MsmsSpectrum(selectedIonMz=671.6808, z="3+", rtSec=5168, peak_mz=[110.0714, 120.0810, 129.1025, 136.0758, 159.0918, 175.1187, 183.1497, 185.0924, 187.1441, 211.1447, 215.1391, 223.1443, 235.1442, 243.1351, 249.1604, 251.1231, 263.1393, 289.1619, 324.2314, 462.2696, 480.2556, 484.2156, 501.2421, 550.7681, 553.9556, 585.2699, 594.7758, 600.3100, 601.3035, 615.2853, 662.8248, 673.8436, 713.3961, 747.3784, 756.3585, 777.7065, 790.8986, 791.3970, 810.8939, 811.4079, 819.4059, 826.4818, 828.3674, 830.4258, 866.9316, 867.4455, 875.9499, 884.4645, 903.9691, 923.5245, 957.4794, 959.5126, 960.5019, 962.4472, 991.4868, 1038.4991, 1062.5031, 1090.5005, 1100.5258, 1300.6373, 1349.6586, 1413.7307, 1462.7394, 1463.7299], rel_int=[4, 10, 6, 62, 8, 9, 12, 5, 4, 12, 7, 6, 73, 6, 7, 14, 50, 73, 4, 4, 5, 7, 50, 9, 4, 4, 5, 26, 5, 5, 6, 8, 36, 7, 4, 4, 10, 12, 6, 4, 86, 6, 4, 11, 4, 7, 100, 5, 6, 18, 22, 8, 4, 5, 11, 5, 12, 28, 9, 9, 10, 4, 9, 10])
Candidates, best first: no confident match
Neutral mass: 2012.021 Da

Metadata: Sampled organism(s): Mus musculus. Experimental condition: material: primary myoblasts; genotype: floxed control (Tnf flox); time: 2 days differentiation; extract: nuclear protein fraction. The digest was prepared with trypsin. How were the spectra acquired? On Orbitrap Exploris 480, using HCD.